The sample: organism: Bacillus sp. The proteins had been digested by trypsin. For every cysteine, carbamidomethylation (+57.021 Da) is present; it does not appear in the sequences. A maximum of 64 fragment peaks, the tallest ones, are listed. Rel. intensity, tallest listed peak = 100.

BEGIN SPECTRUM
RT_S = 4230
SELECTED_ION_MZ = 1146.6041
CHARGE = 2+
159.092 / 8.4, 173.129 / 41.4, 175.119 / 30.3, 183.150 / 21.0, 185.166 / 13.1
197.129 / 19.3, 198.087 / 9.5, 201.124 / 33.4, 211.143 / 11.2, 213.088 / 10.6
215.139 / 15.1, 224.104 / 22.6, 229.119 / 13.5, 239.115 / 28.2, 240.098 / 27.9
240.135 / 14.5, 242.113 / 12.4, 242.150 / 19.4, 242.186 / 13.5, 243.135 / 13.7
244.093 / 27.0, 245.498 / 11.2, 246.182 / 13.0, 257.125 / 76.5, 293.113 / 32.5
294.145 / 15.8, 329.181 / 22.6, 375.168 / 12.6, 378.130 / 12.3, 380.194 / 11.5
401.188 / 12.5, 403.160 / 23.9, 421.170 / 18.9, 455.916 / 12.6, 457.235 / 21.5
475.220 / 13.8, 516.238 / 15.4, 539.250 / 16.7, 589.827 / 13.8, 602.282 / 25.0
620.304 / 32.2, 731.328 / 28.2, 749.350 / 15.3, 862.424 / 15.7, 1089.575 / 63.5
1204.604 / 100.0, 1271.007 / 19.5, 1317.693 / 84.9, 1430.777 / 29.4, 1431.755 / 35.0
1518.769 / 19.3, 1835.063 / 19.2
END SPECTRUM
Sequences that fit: {"SLQQYEILLDSGTNELEIVK": "99%"}
Modified residues: none
Molecular formula: C101H166N24O36
Observed mass: 2291.194 Da
Order not fixed by the main ion series: S1-L2, S11-I18, V19-K20
Labelled peaks:
173.129 a2
201.124 b2
215.139 internal-EI-CO
229.119 internal-LD
242.150 internal-LQ
243.135 internal-EI
244.093 internal-NE
246.182 y2
257.125 internal-QQ
293.113 internal-YE
329.181 b3
403.160 internal-QYE-H2O
421.170 internal-QYE
457.235 b4
620.304 b5
731.328 b6-H2O
749.350 b6
862.424 b7
1089.575 y10
1204.604 y11
1317.693 y12
1430.777 y13